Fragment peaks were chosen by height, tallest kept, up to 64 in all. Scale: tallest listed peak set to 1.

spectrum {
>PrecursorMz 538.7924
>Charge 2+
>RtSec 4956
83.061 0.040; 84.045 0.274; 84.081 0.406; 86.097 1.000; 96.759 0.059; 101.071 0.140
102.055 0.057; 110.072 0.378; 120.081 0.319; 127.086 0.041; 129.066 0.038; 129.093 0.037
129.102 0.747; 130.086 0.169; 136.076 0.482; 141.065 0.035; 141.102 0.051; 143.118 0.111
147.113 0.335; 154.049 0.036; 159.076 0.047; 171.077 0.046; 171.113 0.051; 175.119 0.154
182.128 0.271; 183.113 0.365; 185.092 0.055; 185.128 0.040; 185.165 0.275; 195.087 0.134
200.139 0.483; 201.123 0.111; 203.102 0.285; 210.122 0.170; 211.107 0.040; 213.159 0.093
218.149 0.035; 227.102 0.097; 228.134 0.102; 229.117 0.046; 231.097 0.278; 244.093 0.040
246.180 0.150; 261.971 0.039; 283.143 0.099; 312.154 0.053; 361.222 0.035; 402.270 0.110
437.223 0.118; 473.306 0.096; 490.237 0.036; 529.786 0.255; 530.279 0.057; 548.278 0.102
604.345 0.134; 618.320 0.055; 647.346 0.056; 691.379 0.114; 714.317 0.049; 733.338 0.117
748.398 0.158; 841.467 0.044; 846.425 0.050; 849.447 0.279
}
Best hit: QVTGSMAGVVK
Est. probability: 99%
Theoretical neutral mass: 1075.5696 Da; Error: +0.6 ppm; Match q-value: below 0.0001; Protein match: Charged multivesicular body protein 1b (TRIADDRAFT_25769, B3RWI8); Location: 84-94; Observed mass: 1075.570 Da; Residues the ladder does not order: Q1-V2, G8-V9
Labelled peaks: y1-H2O+ (129.102) | a2+ (200.139) | imm. K-NH3 (84.081) | y1+ (147.113) | y9+ (849.447) | imm. Q-NH3 (84.045) | prec-H2O++ (529.786) | b2-H2O+ (210.122) | y1-NH3+ (130.086) | y8+ (748.398) | y2+ (246.180) | a1+ (101.071) | y6+ (604.345) | y7+ (691.379) | y4+ (402.270) | b2+ (228.134) | y5+ (473.306) | prec-NH3++ (530.279) | b3-NH3+ (312.154) | b8-H2O+ (714.317) | b2-NH3+ (211.107)

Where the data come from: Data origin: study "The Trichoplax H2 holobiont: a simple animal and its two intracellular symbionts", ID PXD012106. Species sampled: Trichoplax sp. H2. Conditions of this sample: material: whole animals. Cleaved with trypsin. Instrument and fragmentation method: Q Exactive, HCD.